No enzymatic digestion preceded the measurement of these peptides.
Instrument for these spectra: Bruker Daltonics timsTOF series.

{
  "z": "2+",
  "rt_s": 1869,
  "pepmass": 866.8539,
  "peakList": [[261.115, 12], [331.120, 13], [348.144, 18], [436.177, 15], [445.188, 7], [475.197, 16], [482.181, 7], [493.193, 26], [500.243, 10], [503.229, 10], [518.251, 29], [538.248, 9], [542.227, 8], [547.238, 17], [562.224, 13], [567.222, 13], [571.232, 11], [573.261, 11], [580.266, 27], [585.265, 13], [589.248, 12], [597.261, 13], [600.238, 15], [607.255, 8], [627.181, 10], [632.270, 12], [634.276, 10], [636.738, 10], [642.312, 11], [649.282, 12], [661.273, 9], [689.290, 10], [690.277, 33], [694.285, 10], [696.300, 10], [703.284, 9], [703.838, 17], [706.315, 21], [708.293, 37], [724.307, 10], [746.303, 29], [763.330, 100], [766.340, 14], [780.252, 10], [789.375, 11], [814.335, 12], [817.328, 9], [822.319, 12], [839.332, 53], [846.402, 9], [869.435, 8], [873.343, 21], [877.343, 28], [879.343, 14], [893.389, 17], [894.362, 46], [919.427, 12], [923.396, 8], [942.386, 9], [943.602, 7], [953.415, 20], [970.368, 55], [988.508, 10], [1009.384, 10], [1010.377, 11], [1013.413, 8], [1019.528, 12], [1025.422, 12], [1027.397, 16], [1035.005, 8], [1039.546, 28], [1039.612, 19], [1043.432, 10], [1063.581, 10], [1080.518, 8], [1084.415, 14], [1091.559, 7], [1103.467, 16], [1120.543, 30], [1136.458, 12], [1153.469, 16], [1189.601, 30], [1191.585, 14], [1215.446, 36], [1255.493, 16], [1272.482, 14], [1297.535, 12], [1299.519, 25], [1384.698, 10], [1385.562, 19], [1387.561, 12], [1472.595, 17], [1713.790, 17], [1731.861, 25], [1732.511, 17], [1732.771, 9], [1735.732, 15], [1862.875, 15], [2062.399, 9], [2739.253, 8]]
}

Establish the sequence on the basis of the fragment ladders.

The precursor at m/z 866.8539 with charge 2+ has a neutral mass of 1731.693 Da.

y series, read from the C-terminus, starting from water plus a proton (19.018):
y2 261.115: +242.097 = a gap, perhaps N + Q
y3 348.144: +87.029 = S
y5 518.251: +170.107 = a gap, perhaps A + V, or G + L/I
y6 649.282: +131.031 = M
y7 706.315: +57.033 = G
y8 763.330: +57.015 = G
y9 894.362: +131.032 = M
y10 1025.422: +131.060 = M
y11 1153.469: +128.047 = Q
y13 1297.535: +144.066 = a gap, perhaps G + S
From the final y ion to the whole peptide (MH+): 435.17 = an unresolved gap

The b-ion series, read from the N-terminus, with a start of 1.007 (one proton):
b(n) 436.177: +435.170 = an unresolved gap
b(n) 493.193: +57.016 = G
b(n) 708.293: +215.100 = a gap, perhaps N + T, or Q + S
b(n) 839.332: +131.039 = M
b(n) 970.368: +131.036 = M
b(n) 1027.397: +57.029 = G
b(n) 1084.415: +57.018 = G
b(n) 1215.446: +131.031 = M
b(n) 1272.482: +57.036 = G
b(n) 1385.562: +113.080 = L/I
b(n) 1472.595: +87.033 = S
Remainder from the last b ion to MH+ minus water: 242.09 = a gap, perhaps N + Q

b 493.193 plus y 1153.469 differs from the neutral mass plus two protons by 87.05 = S

The steps fix <435.170>GSQMMGGMGLS<242.097>, where a mass stands for residues that they leave open. Mass does not tell L from I, so L stands for either.

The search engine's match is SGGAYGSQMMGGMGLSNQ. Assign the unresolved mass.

The gap of 435.170 is SGGAY, calculated 435.175.
The gap of 242.097 is NQ, calculated 242.102.
The peptide's calculated mass is 1731.701 Da.

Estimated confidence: secure, 99%
Interpreted peaks: 763.330 (y8), 970.368 (b10), 839.332 (b9), 894.362 (y9), 708.293 (b8), 1215.446 (b13), 690.277 (b8-H2O), 518.251 (y5), 746.303 (y8-NH3), 877.343 (y9-NH3), 493.193 (b6), 706.315 (y7), 1385.562 (b15), 348.144 (y3), 1472.595 (b16), 1027.397 (b11), 1153.469 (y11), 475.197 (b6-H2O), 436.177 (b5), 1272.482 (b14), 1084.415 (b12), 331.120 (y3-NH3), 562.224 (b7-H2O), 1025.422 (y10), 649.282 (y6), 1297.535 (y13), 1136.458 (y11-NH3), 632.270 (y6-NH3), 822.319 (b9-NH3), 261.115 (y2), 1010.377 (b11-NH3), 500.243 (y5-H2O), 1009.384 (b11-H2O), 689.290 (y7-NH3), 942.386 (a10)